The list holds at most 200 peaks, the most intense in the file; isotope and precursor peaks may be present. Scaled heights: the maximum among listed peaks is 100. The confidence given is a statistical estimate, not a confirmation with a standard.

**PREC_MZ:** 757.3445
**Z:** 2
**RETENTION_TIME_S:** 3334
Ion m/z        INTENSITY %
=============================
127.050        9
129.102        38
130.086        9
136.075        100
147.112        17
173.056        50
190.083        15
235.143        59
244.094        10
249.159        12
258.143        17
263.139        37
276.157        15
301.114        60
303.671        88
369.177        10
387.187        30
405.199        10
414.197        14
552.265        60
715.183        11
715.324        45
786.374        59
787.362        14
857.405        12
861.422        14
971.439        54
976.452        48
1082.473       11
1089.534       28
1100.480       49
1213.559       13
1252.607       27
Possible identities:
1) GDQLENAAYFEEK | firm, 99%
Monoisotopic mass: 1512.6733 Da; Error: +0.8 ppm; Matched intensity: 65%; Protein's organism: Streptococcus mutans; Residues whose order the peaks leave open: G1-D2
Assignments: y1 +K at 147.112, y2 +E at 276.157, y3 +E at 405.199, y4 +F at 552.265, y5 +Y at 715.324, y6 +A at 786.374, y7 +A at 857.405, y8 +N at 971.439, y9 +E at 1100.480, y10 +L at 1213.559, b2 +GD at 173.056, b3 +Q at 301.114, b4 +L at 414.197, y1-H2O at 129.102, y1-NH3 at 130.086, y2-H2O at 258.143, y3-H2O at 387.187, y9-H2O at 1082.473, int(DQ) at 244.094, imm Y at 136.075

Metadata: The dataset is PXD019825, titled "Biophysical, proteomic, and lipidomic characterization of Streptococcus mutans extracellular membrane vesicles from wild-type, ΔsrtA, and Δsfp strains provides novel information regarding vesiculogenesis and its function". The sample material stems from Streptococcus mutans serotype C. Experimental condition: material: cytoplasmic membrane; medium: Terleckyj defined medium; genotype: wild type. enzyme=trypsin. The mass spectrometer was Q Exactive HF.